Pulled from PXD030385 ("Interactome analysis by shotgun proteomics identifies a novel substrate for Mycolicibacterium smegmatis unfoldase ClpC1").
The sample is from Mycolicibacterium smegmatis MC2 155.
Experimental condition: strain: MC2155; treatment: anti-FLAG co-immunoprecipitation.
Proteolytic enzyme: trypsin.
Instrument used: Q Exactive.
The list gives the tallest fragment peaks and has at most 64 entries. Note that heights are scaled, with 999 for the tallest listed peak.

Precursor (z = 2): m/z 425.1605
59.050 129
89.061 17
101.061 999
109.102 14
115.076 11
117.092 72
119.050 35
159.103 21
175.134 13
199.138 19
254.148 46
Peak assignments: none made
Leading candidate: not identified
Precursor neutral mass: 848.306 Da